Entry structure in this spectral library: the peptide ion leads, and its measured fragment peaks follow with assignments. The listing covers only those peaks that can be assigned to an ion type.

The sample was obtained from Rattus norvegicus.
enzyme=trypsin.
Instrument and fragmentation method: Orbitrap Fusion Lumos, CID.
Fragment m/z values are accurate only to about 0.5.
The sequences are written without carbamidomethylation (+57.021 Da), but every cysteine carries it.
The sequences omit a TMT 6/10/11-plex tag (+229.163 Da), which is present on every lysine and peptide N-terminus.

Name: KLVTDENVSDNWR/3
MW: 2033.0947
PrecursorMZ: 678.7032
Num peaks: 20
350.9 16 b2++
400.3 21 b3++
450.9 10 b4++
458.1 5 y3-NH3
475.2 45 y3
476.1 13 y3 13C
508.5 100 b5++
573.0 20 b6++
630.0 50 b7++
673.0 31 prec-H2O+++
723.0 7 b9++
771.7 12 b10-H2O++ or a3
776.4 6 y6
780.7 80 b10++
837.7 24 b11++
890.4 11 y7
1019.5 30 y8
1020.5 11 y8 13C
1235.6 13 y10
1236.6 7 y10 13C
P(correct): 99%

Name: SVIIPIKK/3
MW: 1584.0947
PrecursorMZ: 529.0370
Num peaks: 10
317.1 19 b1
376.2 39 y1
416.2 41 b2
472.3 96 y4++
501.3 27 a3
523.0 100 prec-H2O+++
585.3 37 y6++
634.9 18 y7++
642.4 42 b4
943.6 34 y4
P(correct): 90%